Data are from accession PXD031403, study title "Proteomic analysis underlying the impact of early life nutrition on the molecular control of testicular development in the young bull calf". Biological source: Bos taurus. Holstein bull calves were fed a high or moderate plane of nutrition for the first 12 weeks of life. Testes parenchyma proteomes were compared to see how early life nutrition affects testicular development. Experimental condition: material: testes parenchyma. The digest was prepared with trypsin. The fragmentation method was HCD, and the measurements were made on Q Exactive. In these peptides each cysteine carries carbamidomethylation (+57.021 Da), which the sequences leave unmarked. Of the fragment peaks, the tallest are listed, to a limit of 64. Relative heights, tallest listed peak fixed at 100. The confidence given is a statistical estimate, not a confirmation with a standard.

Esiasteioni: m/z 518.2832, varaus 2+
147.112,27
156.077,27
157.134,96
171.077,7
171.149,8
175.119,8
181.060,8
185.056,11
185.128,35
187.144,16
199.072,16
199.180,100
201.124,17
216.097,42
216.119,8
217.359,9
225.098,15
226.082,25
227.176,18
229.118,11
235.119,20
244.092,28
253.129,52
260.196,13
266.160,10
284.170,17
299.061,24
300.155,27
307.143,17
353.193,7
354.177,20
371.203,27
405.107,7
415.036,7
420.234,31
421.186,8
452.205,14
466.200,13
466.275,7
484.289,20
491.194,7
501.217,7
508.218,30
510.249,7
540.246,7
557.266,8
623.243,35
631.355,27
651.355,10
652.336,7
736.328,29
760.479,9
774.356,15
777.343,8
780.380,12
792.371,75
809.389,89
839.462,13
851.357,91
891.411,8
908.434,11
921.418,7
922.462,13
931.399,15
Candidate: IIGGNQVTPH
Match confidence: high, 99%
Mods: none
Bonds covered: 4 of 9
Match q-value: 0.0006
Measured neutral mass: 1034.552 Da
Cleavage: one end was not made by the enzyme
Residues the ladder does not order: G3-V7
Identified fragments:
147.112,27 none
156.077,27 y1
157.134,96 none
171.077,7 none
171.149,8 none
175.119,8 none
181.060,8 none
185.056,11 none
185.128,35 none
187.144,16 none
199.072,16 none
199.180,100 a2
201.124,17 none
216.097,42 none
216.119,8 none
217.359,9 none
225.098,15 none
226.082,25 none
227.176,18 b2
229.118,11 none
235.119,20 y2-H2O
244.092,28 none
253.129,52 y2
260.196,13 none
266.160,10 none
284.170,17 none
299.061,24 none
300.155,27 none
307.143,17 none
353.193,7 none
354.177,20 y3
371.203,27 none
405.107,7 none
415.036,7 none
420.234,31 none
421.186,8 none
452.205,14 none
466.200,13 none
466.275,7 none
484.289,20 none
491.194,7 none
501.217,7 none
508.218,30 none
510.249,7 none
540.246,7 none
557.266,8 none
623.243,35 none
631.355,27 none
651.355,10 none
652.336,7 none
736.328,29 none
760.479,9 none
774.356,15 none
777.343,8 none
780.380,12 none
792.371,75 none
809.389,89 y8
839.462,13 none
851.357,91 none
891.411,8 none
908.434,11 none
921.418,7 none
922.462,13 none
931.399,15 none